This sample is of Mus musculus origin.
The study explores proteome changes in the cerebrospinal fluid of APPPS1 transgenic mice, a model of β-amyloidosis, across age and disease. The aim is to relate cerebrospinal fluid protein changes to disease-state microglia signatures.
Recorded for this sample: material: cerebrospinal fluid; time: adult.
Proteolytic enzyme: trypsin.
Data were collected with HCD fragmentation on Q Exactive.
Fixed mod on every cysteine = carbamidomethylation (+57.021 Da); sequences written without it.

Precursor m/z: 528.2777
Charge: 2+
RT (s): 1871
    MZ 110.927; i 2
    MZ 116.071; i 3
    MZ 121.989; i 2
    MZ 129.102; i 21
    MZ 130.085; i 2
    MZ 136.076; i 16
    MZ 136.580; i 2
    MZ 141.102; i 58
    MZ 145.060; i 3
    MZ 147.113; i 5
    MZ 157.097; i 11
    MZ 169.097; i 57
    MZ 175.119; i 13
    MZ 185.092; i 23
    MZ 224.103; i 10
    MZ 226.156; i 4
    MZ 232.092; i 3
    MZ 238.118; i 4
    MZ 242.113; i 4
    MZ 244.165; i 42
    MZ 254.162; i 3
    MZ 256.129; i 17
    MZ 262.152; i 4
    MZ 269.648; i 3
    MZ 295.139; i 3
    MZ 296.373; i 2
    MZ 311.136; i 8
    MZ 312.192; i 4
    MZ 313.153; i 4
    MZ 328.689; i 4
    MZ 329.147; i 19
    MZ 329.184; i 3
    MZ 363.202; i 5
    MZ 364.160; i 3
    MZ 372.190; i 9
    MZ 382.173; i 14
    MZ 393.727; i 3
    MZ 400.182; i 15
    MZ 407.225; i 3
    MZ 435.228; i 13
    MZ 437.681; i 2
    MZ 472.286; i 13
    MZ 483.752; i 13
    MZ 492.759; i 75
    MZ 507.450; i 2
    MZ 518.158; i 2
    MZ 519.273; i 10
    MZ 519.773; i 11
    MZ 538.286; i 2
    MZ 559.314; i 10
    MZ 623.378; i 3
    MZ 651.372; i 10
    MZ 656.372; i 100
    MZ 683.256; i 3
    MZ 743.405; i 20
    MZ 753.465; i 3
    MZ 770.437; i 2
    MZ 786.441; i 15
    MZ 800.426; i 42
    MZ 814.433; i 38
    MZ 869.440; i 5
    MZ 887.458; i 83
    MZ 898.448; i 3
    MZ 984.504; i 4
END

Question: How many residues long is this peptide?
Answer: Its length is 11 residues.

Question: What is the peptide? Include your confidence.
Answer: APSGSPSPISR, confident

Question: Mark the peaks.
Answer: y1 at 175.12 | y2 at 262.15 | y4 at 472.29 | y5 at 559.31 | y6 at 656.37 | y6++ at 328.69 | y7 at 743.41 | y8 at 800.43 | y9 at 887.46 | y10 at 984.50 | y10++ at 492.76 | b2 at 169.10 | b3 at 256.13 | b4 at 313.15 | b5 at 400.18 | y7-H2O++ at 363.20 | y9-H2O at 869.44 | y9-H2O++ at 435.23 | y10-H2O++ at 483.75 | b3-H2O at 238.12 | b4-H2O at 295.14 | b5-H2O at 382.17 | a2 at 141.10 | a5 at 372.19 | parent-H2O++ at 519.27 | int(SG) at 145.06 | int(PS-CO) at 157.10 | int(PS) at 185.09 | int(PSG-H2O) at 224.10 | int(SGS) at 232.09 | int(PSG) at 242.11 | int(PSGS) at 329.15 | parent-H2O++ iso1 at 519.77

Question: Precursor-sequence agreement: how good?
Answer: Error in ppm: +0.1 (calculated m/z 528.2776).

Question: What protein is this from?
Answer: A disintegrin and metalloproteinase with thrombospondin motifs 4 (Adamts4, Q8BNJ2), residues 194 to 204 (other genes whose proteins hold it: 1).

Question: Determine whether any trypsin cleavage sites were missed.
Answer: Missed cleavages: none.